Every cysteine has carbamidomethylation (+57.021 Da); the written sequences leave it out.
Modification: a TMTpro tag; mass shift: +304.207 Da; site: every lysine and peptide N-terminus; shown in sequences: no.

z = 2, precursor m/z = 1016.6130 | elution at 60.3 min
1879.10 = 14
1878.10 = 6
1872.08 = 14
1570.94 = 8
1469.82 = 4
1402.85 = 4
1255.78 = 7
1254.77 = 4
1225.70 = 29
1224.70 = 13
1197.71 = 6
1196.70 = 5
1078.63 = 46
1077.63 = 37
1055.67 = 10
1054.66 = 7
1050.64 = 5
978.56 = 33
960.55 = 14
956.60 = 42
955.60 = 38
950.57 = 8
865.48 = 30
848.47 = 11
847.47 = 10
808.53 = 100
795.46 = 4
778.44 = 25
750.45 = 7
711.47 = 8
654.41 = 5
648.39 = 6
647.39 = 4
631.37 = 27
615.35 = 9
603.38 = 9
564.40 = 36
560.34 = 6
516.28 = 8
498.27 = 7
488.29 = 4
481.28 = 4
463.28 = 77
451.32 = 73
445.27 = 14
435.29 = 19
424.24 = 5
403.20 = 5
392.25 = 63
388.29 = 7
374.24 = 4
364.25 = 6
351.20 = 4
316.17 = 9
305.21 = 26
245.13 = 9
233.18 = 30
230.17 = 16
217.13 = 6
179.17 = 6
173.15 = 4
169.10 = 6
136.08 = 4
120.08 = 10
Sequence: SAPAFSLVFPFLK, probability 99%
Molecular formula: C88[13C]14H156N16[15N]4O22
Monoisotopic mass: 2031.2054 Da
Mass error: +3.0 ppm
Matched intensity: 80%
Bond coverage: 12 of 12
From protein: Stalled ribosome sensor GCN1 (GCN1, Q92616)
Location: 974-986
Order not fixed by the main ion series: none
Annotation: {"y4": 808.53, "b2": 463.28, "y1": 451.32, "b1": 392.25, "b8 isotope": 1078.63, "y5 isotope": 956.60, "y5": 955.60, "b8": 1077.63, "y2": 564.40, "b7": 978.56, "b6": 865.48, "b4": 631.37, "cleaved tag": 305.21, "b5": 778.44, "a2": 435.29, "b7-H2O": 960.55, "b2-H2O": 445.27, "b9": 1224.70, "b6-H2O isotope": 848.47, "b6-H2O": 847.47, "Imm-F": 120.08, "internal-PAFSLV": 615.35, "a4": 603.38, "internal-FP": 245.13, "internal-PAF": 316.17, "y3": 711.47, "internal-PAFSL": 516.28, "a7": 950.57, "a5": 750.45, "y6": 1054.66, "internal-AP": 169.10, "a9 isotope": 1197.71, "a1": 364.25, "internal-FP-CO": 217.13, "b3": 560.34, "a9": 1196.70, "internal-PAFS": 403.20, "y8": 1254.77}

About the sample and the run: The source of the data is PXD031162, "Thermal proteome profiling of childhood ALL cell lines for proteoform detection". The sample analysed here came from Homo sapiens. The sample: material: cells; health: childhood B cell precursor acute lymphoblastic leukemia; extract: soluble protein after heat treatment; fraction: 56. The protein sample was treated with trypsin for digestion. The spectra come from Q Exactive HF, and fragmentation was by HCD.